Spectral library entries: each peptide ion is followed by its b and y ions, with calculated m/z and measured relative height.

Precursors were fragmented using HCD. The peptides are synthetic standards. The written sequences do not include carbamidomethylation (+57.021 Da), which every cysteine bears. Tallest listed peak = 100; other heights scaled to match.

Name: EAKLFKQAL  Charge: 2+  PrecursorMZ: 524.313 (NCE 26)
"132.102","47" y1; "201.087","15" b2; "203.139","59" y2; "329.182","17" b3; "331.198","29" y3
"424.274","98" y7(2+); "442.266","49" b4; "458.766","60" b8(2+); "459.293","54" y4; "459.792","58" y8(2+)
"589.334","43" b5; "606.361","100" y5; "717.429","20" b6; "719.445","83" y6; "845.488","32" b7
"847.540","25" y7; "916.525","15" b8

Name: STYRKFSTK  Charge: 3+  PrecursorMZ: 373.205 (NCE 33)
"147.113","100" y1; "189.087","18" b2; "248.160","25" y2; "335.193","27" y3; "392.211","8" b6(2+)
"465.264","55" y7(2+); "482.261","12" y4; "515.788","34" y8(2+); "610.356","7" y5; "636.346","11" b5
"783.415","17" b6

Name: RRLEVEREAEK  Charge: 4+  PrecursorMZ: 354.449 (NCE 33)
"147.113","53" y1; "157.108","25" b2(2+); "276.155","6" y2; "278.172","83" b4(2+); "313.854","75" b7(3+)
"327.706","17" b5(2+); "356.868","100" b8(3+); "380.548","67" b9(3+); "392.227","44" b6(2+); "420.230","6" y10(3+)
"423.562","72" b10(3+); "430.727","8" y7(2+); "470.278","8" b7(2+); "534.799","11" b8(2+); "761.379","6" y6
"860.447","8" y7

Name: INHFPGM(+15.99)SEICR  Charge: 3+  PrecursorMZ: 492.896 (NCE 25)
"175.119","13" y1; "224.620","5" y3(2+); "228.134","7" b2; "332.658","5" y5(2+); "333.672","9" b6(2+)
"335.150","25" y2; "365.193","17" b3; "406.175","10" y6(2+); "407.189","26" b7(2+); "448.234","71" y3
"450.705","8" b8(2+); "483.213","15" y8(2+); "512.262","26" b4; "515.227","10" b9(2+); "556.747","8" y9(2+)
"577.276","25" y4; "609.314","2" b5; "625.276","4" y10(2+); "664.308","100" y5; "666.336","31" b6
"682.298","22" y11(2+); "811.344","5" y6; "813.371","13" b7; "868.365","5" y7; "900.403","4" b8
"965.418","7" y8; "1029.446","4" b9; "1112.486","2" y9

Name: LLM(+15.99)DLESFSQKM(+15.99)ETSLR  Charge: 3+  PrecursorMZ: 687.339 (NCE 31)
"175.119","17" y1; "227.175","49" b2; "288.203","5" y2; "374.211","5" b3; "375.235","7" y3
"376.684","1" y6(2+); "440.731","5" y7(2+); "476.283","14" y4; "489.238","10" b4; "548.277","9" y9(2+)
"605.325","14" y5; "621.811","11" y10(2+); "665.327","32" y11(2+); "729.848","40" y12(2+); "752.361","23" y6
"786.390","34" y13(2+); "818.396","14" b7; "843.904","70" y14(2+); "880.456","10" y7; "917.422","100" y15(2+)
"965.465","2" b8; "973.964","15" y16(2+); "1008.514","7" y8; "1095.546","15" y9; "1242.615","5" y10
"1329.647","9" y11; "1458.689","1" y12

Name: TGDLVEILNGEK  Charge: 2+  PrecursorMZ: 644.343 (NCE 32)
"147.113","6" y1; "159.076","14" b2; "274.103","100" b3; "333.177","11" y3; "387.187","23" b4
"447.220","22" y4; "486.256","8" b5; "560.304","25" y5; "615.298","3" b6; "673.388","23" y6
"728.383","2" b7; "802.430","72" y7; "901.499","47" y8; "1014.583","11" y9; "1129.610","7" y10
"1186.631","3" y11

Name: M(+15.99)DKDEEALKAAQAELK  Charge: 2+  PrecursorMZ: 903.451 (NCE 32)
"147.113","26" y1; "260.197","73" y2; "263.070","29" b2; "389.239","26" y3; "391.165","20" b3
"460.277","48" y4; "506.192","48" b4; "574.269","7" b10(2+); "588.335","27" y5; "609.787","4" b11(2+)
"635.234","22" b5; "650.859","7" y12(2+); "659.372","47" y6; "673.816","8" b12(2+); "708.372","15" y13(2+)
"709.335","7" b13(2+); "730.409","100" y7; "764.277","29" b6; "772.420","88" y14(2+); "773.856","25" b14(2+)
"829.933","15" y15(2+); "830.398","32" b15(2+); "835.314","26" b7; "858.504","83" y8; "948.398","50" b8
"971.588","47" y9; "1042.625","58" y10; "1076.493","15" b9; "1147.530","12" b10; "1171.668","41" y11
"1218.567","10" b11; "1300.711","37" y12; "1346.626","9" b12; "1415.738","49" y13; "1417.663","4" b13
"1543.833","4" y14; "1546.705","10" b14; "1658.859","3" y15

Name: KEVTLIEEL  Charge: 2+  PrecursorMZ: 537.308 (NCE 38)
"132.102","100" y1; "258.145","18" b2; "261.145","8" y2; "357.213","27" b3; "390.187","3" y3
"458.261","14" b4; "571.345","78" b5; "684.429","37" b6; "813.472","22" b7; "942.514","5" b8

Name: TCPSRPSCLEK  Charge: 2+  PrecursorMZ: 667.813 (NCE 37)
"147.113","26" y1; "262.086","30" b2; "276.155","18" y2; "537.274","33" y9(2+); "617.289","26" y10(2+)
"1059.471","15" b9; "1073.541","100" y9; "1188.514","22" b10

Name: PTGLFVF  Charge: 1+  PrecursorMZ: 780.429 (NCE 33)
"166.086","2" y1; "199.108","19" b2; "256.129","76" b3; "265.155","8" y2; "369.213","100" b4
"412.223","3" y3; "516.282","90" b5; "615.350","33" b6

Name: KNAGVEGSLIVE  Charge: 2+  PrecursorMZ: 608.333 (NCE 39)
"148.060","100" y1; "243.145","6" b2; "247.129","83" y2; "300.161","5" b6(2+); "314.182","7" b3
"328.672","2" b7(2+); "360.213","1" y3; "371.204","4" b4; "372.188","2" b8(2+); "470.272","21" b5
"599.315","13" b6; "656.336","10" b7; "743.368","41" b8; "856.452","67" b9; "969.536","17" b10
"1068.605","2" b11